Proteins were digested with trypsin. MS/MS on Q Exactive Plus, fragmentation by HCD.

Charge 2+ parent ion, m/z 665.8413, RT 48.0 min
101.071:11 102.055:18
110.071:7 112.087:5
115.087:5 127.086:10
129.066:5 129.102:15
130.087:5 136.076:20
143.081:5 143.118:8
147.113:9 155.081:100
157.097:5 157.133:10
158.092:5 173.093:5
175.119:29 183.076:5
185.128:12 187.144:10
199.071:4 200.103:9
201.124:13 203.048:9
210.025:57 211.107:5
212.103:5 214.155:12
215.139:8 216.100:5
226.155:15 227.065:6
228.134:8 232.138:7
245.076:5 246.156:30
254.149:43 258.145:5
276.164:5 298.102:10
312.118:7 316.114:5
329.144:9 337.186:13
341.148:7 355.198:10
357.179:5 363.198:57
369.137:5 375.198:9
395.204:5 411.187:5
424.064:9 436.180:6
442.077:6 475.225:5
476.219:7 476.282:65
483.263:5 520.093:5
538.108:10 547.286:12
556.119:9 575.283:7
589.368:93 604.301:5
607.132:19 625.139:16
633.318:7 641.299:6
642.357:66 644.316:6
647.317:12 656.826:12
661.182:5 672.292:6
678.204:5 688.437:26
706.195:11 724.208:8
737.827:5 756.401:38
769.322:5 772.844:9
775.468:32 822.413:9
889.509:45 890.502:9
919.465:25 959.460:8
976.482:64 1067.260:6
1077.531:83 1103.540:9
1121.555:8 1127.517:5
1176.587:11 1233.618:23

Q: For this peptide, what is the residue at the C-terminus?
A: Arginine, i.e. R.

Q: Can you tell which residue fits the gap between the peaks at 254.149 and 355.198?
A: Peak-to-peak difference 101.049; matches threonine (T), residue mass 101.048.

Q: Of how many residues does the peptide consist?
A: Peptide length = 13 residues.

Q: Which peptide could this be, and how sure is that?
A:
- PGVTGYNPAVEAR (confident, 99%)

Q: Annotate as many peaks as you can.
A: 102.055 [Imm-E], 112.087 [Imm-R-NH3], 127.086 [a2+], 129.102 [int. GV-CO], 136.076 [Imm-Y], 155.081 [b2+], 157.097 [int. GV], 158.092 [y1-NH3+], 175.119 [y1+], 201.124 [int. VT], 212.103 [int. NP], 226.155 [a3+], 246.156 [y2+], 254.149 [b3+], 258.145 [int. GVT], 337.186 [b4-H2O+], 355.198 [b4+], 375.198 [y3+], 436.180 [int. TGYN], 547.286 [a6+], 575.283 [b6+], 642.357 [y6+], 656.826 [parent-H2O++], 672.292 [b7-NH3+], 756.401 [y7+], 919.465 [y8+], 959.460 [y9-NH3+], 976.482 [y9+], 1077.531 [y10+], 1176.587 [y11+], 1233.618 [y12+]

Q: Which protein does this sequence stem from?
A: YchJ-like middle NTF2-like domain-containing protein (AXG93_154s2140, A0A176VIF4), residues 259 to 271.